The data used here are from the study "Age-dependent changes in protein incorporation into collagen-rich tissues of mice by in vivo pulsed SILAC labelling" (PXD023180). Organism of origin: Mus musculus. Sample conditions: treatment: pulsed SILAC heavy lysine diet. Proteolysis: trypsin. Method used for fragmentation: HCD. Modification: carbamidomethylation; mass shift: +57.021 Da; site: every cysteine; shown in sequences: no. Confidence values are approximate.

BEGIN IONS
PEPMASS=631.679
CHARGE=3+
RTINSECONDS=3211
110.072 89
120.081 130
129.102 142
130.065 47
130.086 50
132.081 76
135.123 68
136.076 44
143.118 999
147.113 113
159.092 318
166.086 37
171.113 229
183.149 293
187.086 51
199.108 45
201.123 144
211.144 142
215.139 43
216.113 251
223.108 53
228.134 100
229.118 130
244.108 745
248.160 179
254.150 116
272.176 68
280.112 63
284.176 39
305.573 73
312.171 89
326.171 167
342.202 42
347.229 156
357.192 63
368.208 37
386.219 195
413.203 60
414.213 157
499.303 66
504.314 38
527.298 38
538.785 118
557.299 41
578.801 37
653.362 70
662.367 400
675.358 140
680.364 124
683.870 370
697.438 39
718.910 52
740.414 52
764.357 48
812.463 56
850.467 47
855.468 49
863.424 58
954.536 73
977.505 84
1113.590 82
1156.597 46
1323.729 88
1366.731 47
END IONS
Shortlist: {"GIGWIPLDSVDHVR[+0.9840]VTK": 0.90}
Chemical formula: C86H137N23O25 | Calculated mass: 1892.0156 Da | Intensity explained: 70% | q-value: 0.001 | Protein match: Nebulin (Neb, A0A571BF58) | Precursor neutral mass: 1892.015 Da
Peak identities: 110.07 [imm H]; 129.10 [y1-H2O]; 130.09 [y1-NH3]; 143.12 [a2]; 147.11 [y1]; 159.09 [imm W]; 171.11 [b2]; 183.15 [internal-IP-CO]; 201.12 [internal-VT]; 211.14 [internal-IP]; 216.11 [internal-GW-CO]; 228.13 [b3]; 229.12 [internal-LD]; 244.11 [internal-GW]; 248.16 [y2]; 326.17 [internal-PLD]; 347.23 [y3]; 357.19 [internal-IGW]; 386.22 [a4]; 413.20 [internal-PLDS]; 414.21 [b4]; 499.30 [a5]; 504.31 [y4]; 527.30 [b5]; 578.80 [y10++]; 675.36 [y12-NH3++]; 683.87 [y12++]; 740.41 [y13++]; 855.47 [y7]; 954.54 [y8]; 1156.60 [y10]; 1366.73 [y12]